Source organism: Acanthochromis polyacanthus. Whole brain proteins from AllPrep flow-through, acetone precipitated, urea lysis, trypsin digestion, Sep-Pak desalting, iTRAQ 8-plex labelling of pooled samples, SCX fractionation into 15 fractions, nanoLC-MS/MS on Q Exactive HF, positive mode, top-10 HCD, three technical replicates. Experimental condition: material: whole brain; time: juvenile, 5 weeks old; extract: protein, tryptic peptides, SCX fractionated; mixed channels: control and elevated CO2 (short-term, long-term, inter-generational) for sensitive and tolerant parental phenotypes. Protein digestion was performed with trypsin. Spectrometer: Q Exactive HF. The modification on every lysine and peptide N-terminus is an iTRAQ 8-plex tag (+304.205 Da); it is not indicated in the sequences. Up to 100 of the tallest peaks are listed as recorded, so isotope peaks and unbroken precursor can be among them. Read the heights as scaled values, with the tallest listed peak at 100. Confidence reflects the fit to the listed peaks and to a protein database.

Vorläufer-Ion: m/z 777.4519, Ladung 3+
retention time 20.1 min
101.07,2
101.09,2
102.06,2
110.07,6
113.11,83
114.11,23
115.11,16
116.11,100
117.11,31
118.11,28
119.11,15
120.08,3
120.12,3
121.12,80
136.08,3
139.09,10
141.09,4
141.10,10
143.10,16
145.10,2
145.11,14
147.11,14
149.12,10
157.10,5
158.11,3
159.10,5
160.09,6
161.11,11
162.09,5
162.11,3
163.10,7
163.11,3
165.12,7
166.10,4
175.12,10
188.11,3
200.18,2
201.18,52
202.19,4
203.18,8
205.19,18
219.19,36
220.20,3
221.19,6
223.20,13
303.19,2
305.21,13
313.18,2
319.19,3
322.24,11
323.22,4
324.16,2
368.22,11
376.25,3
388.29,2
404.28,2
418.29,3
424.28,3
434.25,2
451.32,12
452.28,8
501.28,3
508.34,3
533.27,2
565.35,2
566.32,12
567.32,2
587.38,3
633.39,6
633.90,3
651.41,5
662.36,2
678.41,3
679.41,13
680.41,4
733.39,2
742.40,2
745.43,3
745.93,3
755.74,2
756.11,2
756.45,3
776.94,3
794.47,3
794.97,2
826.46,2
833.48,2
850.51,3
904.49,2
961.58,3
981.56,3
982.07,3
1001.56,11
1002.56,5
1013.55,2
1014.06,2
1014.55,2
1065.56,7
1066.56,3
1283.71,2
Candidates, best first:
- FNLPGKPPESM[Oxidation]GK (90%)
Elemental formula: C84[13C]21H172N25[15N]3O28S
Calculated mass: 2329.3232 Da
Precursor error: +4.6 ppm
Explained intensity: 56%
Bond coverage: 8 of 12
Observed mass: 2329.334 Da
Interpreted peaks:
mz,ion
102.06,immonium E
113.11,reporter
114.11,reporter
115.11,reporter
116.11,reporter
117.11,reporter
118.11,reporter
119.11,reporter
120.12,reporter
121.12,reporter
305.21,tag ion
424.28,a1
451.32,y1
452.28,b1
501.28,y7-CH4SO^2
508.34,y2
533.27,y7^2
566.32,b2
567.32,b2 isotope
633.39,b6^2
633.90,b6^2 isotope
651.41,a3
678.41,y4-CH4SO
679.41,b3
680.41,b3 isotope
742.40,y4
756.11,prec-CH4SO^3
756.45,prec-CH4SO^3 isotope
826.46,y10^2
833.48,b5
1001.56,y7-CH4SO
1002.56,y7-CH4SO isotope
1065.56,y7
1066.56,y7 isotope